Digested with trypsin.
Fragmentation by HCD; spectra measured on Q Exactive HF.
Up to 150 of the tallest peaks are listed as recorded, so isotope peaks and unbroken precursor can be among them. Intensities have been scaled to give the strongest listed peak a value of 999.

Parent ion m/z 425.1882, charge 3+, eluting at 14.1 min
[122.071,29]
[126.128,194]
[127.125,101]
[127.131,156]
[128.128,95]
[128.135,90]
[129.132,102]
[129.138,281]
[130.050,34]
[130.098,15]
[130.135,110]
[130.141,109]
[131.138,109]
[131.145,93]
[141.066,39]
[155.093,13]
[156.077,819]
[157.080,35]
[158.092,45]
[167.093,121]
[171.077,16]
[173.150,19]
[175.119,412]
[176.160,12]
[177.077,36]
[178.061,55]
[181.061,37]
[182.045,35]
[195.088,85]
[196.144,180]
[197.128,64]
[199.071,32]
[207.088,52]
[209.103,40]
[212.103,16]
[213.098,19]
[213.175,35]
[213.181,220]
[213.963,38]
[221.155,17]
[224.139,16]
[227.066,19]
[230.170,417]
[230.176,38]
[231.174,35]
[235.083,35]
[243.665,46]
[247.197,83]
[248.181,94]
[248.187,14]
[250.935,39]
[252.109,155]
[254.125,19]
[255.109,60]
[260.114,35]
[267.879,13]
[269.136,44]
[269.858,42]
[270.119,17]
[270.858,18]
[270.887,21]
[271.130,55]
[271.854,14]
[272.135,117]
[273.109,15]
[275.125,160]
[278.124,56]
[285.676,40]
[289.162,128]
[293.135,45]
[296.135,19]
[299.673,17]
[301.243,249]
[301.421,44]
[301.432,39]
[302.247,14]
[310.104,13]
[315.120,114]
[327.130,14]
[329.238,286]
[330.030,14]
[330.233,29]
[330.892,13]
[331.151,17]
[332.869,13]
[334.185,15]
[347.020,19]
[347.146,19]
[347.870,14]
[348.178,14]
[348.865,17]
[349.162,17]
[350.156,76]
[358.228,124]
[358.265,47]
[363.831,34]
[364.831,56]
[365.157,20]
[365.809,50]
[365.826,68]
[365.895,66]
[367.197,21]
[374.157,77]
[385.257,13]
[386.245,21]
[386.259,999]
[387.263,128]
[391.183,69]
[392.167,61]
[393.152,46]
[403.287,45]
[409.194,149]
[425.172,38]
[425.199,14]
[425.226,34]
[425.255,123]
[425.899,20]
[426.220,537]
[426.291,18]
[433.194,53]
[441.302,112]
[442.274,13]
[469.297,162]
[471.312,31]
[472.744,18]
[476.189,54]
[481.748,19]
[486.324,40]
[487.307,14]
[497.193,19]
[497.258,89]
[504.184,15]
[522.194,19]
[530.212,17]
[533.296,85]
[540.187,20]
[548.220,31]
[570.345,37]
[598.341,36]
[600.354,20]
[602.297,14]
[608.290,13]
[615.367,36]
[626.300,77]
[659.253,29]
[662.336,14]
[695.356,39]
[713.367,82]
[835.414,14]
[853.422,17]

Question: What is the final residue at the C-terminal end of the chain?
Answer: H (histidine).

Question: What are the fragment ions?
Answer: 156.077 y1 +H, 293.135 y2 +H, 350.156 y3 +G, 497.193 y4 +M[Oxidation], 329.238 b1 +[TMT6plex]-V, 386.259 b2 +G, 533.296 b3 +M[Oxidation], 662.336 b4 +E, 275.125 y2-H2O, 433.194 y4-CH4SO, 548.220 y5-CH4SO, 469.297 b3-CH4SO, 598.341 b4-CH4SO, 713.367 b5-CH4SO, 301.243 a1, 358.265 a2, 230.170 tag ion, 126.128 reporter ion, 127.125 reporter ion, 127.131 reporter ion, 128.128 reporter ion, 128.135 reporter ion, 129.132 reporter ion, 129.138 reporter ion, 130.135 reporter ion, 130.141 reporter ion, 131.138 reporter ion, 131.145 reporter ion, 157.080 y1 iso1, 231.174 tag ion iso1, 302.247 a1 iso1, 387.263 b2 iso1

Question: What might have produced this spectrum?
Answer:
- [TMT6plex]-VGM[Oxidation]EDM[Oxidation]GHH	0.99

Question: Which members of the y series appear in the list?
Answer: y1, y2, y3 and y4.

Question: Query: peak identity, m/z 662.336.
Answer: m/z 662.336 is identified as b4, representing the first 4 residues (VGME), charge 1+.